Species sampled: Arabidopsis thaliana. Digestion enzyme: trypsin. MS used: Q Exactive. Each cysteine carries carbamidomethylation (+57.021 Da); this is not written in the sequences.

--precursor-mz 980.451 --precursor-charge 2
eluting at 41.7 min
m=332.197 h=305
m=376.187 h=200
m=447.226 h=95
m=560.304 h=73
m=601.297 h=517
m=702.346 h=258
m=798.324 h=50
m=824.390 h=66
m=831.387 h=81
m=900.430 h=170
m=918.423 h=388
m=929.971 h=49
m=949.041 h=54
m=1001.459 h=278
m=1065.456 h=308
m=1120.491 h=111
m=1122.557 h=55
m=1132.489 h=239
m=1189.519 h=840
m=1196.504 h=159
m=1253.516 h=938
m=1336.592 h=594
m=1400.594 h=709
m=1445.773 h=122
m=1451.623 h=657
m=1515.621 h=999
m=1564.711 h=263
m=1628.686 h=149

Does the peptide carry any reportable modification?
Yes; oxidation on M9.

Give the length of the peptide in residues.
The peptide is 17 residues long.

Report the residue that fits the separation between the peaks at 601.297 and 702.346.
The match is threonine (T): gap 101.049, residue mass 101.048.

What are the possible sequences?
LAFLDFGMM[+15.9949]SETPEEAR
Confidence: 98%

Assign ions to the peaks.
y5 601.297, y6 702.346, y7 831.387, y8 918.423, y9 1065.456, y10 1196.504, y11 1253.516, y12 1400.594, y13 1515.621, y14 1628.686, b3 332.197, b5 560.304, y9-CH4SO 1001.459, y11-CH4SO 1189.519, y12-CH4SO 1336.592, y13-CH4SO 1451.623, y14-CH4SO 1564.711, internal-FLD 376.187, internal-AFLD 447.226

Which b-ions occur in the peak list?
b3 and b5.

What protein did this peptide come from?
Protein ACTIVITY OF BC1 COMPLEX KINASE 3, chloroplastic (ABC1K3, Q9MA15), residues 393 to 409; the same sequence is also encoded elsewhere (other genes: 1).

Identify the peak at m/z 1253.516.
mz=1253.516; ion=y11; description=the last 11 residues (GMMSETPEEAR), charge 1+

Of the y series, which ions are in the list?
y5, y6, y7, y8, y9, y10, y11, y12, y13 and y14.